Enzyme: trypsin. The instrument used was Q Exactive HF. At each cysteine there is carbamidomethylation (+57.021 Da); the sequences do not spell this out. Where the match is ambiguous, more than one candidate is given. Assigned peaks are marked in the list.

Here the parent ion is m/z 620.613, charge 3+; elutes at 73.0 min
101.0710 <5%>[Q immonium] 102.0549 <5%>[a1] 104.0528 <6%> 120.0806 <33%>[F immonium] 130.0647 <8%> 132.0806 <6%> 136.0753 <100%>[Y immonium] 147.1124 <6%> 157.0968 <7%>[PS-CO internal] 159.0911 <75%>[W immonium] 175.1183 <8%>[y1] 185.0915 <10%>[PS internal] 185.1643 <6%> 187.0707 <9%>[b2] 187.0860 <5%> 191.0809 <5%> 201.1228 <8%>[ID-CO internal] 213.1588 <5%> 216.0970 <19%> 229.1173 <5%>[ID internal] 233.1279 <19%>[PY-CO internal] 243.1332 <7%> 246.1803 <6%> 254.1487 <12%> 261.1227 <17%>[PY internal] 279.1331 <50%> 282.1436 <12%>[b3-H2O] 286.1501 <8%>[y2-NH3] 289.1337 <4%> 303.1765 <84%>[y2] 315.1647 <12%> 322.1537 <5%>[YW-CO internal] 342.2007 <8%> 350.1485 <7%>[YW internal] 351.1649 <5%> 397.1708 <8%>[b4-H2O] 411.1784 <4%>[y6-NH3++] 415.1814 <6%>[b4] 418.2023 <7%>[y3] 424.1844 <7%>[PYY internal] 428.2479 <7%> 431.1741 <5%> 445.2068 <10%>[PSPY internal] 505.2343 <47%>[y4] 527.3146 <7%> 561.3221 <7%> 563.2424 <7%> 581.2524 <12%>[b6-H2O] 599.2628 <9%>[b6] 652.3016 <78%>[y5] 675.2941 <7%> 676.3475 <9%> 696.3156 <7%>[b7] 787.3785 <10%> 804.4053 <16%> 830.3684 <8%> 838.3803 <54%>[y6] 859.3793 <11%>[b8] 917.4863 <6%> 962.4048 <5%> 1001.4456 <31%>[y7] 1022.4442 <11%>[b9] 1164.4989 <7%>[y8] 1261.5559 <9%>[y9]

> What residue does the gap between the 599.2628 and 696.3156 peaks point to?
Gap: 97.0528 | Match: proline (P) | Residue mass: 97.0528

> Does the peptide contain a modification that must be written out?
Nope.

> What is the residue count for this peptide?
Its length is 15 residues.

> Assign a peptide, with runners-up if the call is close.
- EGIDPSPYYWFSDQR (confidence 0.99)